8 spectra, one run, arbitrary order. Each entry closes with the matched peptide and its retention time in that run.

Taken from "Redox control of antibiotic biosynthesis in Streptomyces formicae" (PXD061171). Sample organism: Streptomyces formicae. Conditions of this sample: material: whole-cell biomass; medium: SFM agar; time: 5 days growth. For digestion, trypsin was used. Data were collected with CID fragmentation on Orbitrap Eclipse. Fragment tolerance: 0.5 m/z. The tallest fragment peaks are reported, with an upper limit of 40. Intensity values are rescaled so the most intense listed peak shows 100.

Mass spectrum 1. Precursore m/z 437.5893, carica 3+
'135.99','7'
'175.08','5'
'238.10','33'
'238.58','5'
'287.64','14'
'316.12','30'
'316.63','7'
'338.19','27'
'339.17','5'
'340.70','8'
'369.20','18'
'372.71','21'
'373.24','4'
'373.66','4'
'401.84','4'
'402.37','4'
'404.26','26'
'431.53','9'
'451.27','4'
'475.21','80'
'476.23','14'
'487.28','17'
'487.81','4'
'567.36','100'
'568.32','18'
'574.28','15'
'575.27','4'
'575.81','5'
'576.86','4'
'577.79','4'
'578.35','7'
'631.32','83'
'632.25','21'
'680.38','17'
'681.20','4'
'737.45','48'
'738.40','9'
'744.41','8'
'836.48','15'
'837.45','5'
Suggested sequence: (+304.21)-VYLGVHYR (prob. 0.99)
Matched peaks: 567.36 b2; 631.32 y5; 475.21 y3; 737.45 b4; 238.10 y3^2; 316.12 y5^2; 338.19 y2; 404.26 b1; 372.71 y6^2; 632.25 y5 M+1; 568.32 b2 M+1; 369.20 b4^2; 680.38 b3; 487.28 b6^2; 574.28 y4; 836.48 b5; 287.64 y4^2; 476.23 y3 M+1; 431.53 p-H2O^3; 738.40 b4 M+1; 744.41 y6; 135.99 imm. Y; 175.08 y1; 837.45 b5 M+1; 575.27 y4 M+1; 681.20 b3 M+1
tR = 58.3 min

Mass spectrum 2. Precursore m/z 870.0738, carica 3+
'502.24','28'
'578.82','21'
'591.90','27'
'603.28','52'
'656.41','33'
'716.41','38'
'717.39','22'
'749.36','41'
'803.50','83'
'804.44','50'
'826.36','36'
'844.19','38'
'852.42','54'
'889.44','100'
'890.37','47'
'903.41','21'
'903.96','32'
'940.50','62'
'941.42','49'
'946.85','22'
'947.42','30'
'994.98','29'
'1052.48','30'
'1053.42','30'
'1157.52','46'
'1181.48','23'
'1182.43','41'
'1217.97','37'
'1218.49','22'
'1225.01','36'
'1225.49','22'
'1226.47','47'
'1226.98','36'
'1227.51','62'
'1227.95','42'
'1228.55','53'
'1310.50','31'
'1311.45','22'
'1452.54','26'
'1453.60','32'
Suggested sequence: (+304.21)-YYEEYEEAASEHSLTGAQAR (prob. 0.99)
Matched peaks: 889.44 b4; 803.50 y8; 940.50 y9; 1227.51 y12; 603.28 y6; 804.44 y8 M+1; 890.37 b4 M+1; 1182.43 b18^2; 716.41 y7; 1217.97 b19^2; 1310.50 b7; 1052.48 b5; 502.24 y5; 1452.54 b9; 1181.48 b6; 1311.45 b7 M+1; 946.85 b13^2; 717.39 y7 M+1; 903.41 b12^2; 578.82 y11^2
tR = 62.8 min

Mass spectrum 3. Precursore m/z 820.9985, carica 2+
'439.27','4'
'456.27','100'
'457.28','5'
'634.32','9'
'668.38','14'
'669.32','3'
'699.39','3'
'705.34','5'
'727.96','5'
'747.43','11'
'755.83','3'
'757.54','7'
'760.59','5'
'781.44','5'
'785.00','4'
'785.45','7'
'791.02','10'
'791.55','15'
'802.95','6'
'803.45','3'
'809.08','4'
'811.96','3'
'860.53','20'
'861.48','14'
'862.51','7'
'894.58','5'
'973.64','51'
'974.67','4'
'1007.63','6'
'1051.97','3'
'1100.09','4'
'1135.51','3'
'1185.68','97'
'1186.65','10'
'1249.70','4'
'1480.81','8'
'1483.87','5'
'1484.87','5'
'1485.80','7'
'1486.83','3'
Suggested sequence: (+304.21)-SLELLIPDPALR (prob. 0.99)
Matched peaks: 456.27 y4; 1185.68 b8; 973.64 b6; 860.53 b5; 861.48 b5 M+1; 668.38 y6; 747.43 b4; 1186.65 b8 M+1; 634.32 b3; 1007.63 y9; 781.44 y7; 894.58 y8; 457.28 y4 M+1; 1249.70 y11; 974.67 b6 M+1; 439.27 y4-NH3; 669.32 y6 M+1; 811.96 p-H2O^2
tR = 97.4 min

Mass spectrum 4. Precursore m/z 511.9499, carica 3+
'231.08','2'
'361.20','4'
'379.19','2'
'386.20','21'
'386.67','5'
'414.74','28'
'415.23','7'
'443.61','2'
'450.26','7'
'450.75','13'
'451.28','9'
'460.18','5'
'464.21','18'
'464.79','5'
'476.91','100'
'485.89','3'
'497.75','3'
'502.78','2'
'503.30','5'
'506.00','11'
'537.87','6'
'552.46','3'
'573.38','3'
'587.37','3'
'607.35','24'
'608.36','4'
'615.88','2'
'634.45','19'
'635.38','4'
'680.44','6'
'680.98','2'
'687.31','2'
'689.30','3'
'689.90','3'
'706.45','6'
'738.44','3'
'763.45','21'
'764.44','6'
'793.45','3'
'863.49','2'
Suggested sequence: (+304.21)-SLEHGVFVGER (prob. 0.99)
Matched peaks: 414.74 b5^2; 607.35 y5; 763.45 y7; 386.20 b4^2; 634.45 b3; 464.21 b6^2; 450.75 y8^2; 506.00 p-H2O^3; 706.45 y6; 680.44 b10^2; 764.44 y7 M+1; 537.87 b7^2; 608.36 y5 M+1; 361.20 y3; 635.38 b3 M+1; 587.37 b8^2; 615.88 b9^2
tR = 58.0 min

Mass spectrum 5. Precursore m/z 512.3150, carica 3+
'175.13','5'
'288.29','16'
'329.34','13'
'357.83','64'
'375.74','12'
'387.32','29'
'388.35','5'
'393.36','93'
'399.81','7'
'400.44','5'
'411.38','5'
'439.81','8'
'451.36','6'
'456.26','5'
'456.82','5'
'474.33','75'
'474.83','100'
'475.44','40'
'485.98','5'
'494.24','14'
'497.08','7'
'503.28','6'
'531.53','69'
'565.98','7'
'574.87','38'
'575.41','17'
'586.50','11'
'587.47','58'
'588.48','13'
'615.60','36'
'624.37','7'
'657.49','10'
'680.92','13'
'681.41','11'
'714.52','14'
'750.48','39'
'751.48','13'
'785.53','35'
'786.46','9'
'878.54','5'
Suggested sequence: (+304.21)-LPAAGAYLSVLR (prob. 0.99)
Matched peaks: 474.83 b7^2; 393.36 b6^2; 474.33 y4; 531.53 b8^2; 357.83 b5^2; 587.47 y5; 750.48 y6; 574.87 b9^2; 615.60 b10-H2O^2; 785.53 b6; 387.32 y3; 288.29 y2; 714.52 b5; 680.92 b11^2; 751.48 y6 M+1; 329.34 b4^2; 588.48 y5 M+1; 375.74 y6^2; 586.50 b3; 657.49 b4; 786.46 b6 M+1; 439.81 y8^2; 624.37 b10^2; 565.98 b9-H2O^2; 388.35 y3 M+1; 456.26 y4-H2O; 878.54 y8; 175.13 y1; 411.38 y7^2
tR = 90.4 min

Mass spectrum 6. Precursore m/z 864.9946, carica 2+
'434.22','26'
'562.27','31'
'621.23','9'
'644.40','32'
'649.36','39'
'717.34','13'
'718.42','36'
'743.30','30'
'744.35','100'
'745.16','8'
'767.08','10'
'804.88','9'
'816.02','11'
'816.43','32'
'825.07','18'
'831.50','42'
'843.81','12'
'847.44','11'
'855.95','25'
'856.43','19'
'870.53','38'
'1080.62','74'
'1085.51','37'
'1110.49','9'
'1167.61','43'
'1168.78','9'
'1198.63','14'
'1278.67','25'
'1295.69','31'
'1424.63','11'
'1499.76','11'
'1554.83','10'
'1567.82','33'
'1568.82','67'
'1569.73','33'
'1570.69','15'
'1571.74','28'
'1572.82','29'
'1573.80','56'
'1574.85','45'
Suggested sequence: (+304.21)-EQSPIPELLGSVR (prob. 0.99)
Matched peaks: 1080.62 y10; 1167.61 y11; 649.36 b3; 870.53 y8; 1085.51 b7; 644.40 y6; 1295.69 y12; 562.27 b2; 434.22 b1; 855.95 p-H2O^2; 1278.67 y12-NH3; 1198.63 b8; 1554.83 b12; 621.23 a3; 1168.78 y11 M+1
tR = 84.6 min

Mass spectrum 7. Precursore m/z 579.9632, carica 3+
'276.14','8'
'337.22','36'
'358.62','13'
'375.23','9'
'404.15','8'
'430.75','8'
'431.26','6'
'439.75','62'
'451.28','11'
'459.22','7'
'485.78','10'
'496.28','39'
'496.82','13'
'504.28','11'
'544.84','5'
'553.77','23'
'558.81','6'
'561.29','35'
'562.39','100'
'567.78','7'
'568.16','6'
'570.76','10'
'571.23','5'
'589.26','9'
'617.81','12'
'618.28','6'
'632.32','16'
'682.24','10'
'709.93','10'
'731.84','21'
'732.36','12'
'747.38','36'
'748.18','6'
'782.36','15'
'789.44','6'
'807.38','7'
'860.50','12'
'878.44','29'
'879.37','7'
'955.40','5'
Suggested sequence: (+304.21)-GLDC(+57.02)GALDAGEVTR (prob. 0.99)
Matched peaks: 562.39 a3; 439.75 b6^2; 496.28 b7^2; 747.38 y7; 561.29 y5; 878.44 b6; 553.77 b8^2; 731.84 b12^2; 632.32 y6; 782.36 b13^2; 860.50 y8 or b6-H2O; 617.81 b10^2; 504.28 y4; 682.24 b11^2; 485.78 y10-H2O^2; 375.23 y3; 589.26 b9^2; 276.14 y2; 430.75 y8^2; 404.15 b5^2; 807.38 b5; 879.37 b6 M+1; 748.18 y7 M+1; 789.44 b5-H2O; 544.84 b8-H2O^2
tR = 59.1 min

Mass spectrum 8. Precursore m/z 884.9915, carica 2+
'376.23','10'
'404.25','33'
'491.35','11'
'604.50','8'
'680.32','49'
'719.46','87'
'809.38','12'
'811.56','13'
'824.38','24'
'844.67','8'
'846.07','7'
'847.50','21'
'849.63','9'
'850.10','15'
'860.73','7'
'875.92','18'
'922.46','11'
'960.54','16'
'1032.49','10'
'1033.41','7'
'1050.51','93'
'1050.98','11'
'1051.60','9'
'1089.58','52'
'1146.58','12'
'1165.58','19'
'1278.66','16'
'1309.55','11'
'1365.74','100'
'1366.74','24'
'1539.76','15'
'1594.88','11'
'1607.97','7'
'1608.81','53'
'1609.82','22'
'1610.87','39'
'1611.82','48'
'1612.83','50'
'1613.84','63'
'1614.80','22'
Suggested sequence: (+304.21)-VSLDQIEGYLATR (prob. 0.99)
Matched peaks: 1365.74 y12; 1050.51 y9; 719.46 b4; 1089.58 b7; 680.32 y6; 404.25 b1; 1366.74 y12 M+1; 847.50 b5; 1165.58 y10; 875.92 p-H2O^2; 960.54 b6; 1278.66 y11; 1146.58 b8; 809.38 y7; 922.46 y8; 1594.88 b12; 491.35 b2; 1309.55 b9; 1032.49 y9-H2O; 376.23 a1; 604.50 b3
tR = 91.7 min